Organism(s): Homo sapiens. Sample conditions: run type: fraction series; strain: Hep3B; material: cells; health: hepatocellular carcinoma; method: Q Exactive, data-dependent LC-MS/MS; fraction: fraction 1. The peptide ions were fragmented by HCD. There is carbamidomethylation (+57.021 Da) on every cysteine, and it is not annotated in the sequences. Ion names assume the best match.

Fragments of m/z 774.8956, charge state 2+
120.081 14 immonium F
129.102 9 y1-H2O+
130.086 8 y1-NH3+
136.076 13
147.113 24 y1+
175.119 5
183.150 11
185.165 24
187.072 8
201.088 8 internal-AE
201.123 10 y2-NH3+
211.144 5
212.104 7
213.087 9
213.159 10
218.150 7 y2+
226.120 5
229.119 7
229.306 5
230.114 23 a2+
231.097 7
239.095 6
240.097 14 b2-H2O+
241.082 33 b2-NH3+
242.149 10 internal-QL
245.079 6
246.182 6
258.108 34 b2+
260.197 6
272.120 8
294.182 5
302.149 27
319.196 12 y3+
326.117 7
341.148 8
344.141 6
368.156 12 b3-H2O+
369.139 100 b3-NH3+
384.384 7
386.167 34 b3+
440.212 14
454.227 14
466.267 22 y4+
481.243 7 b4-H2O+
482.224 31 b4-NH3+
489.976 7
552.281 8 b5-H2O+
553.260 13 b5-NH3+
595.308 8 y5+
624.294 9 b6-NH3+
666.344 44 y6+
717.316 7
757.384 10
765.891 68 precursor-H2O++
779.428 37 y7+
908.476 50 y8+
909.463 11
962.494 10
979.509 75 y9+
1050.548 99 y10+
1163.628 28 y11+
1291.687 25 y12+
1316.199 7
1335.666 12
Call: QEQLAAELAEFTAK
ID confidence: 0.99
Chemical formula: C68H109N17O24; Monoisotopic mass: 1547.7831 Da; Precursor mass error: -4.2 ppm; Backbone bonds with an ion: 12 of 13; Protein: Radixin (RDX, P35241); Measured neutral mass: 1547.777 Da; Residues the ladder does not order: Q1-E2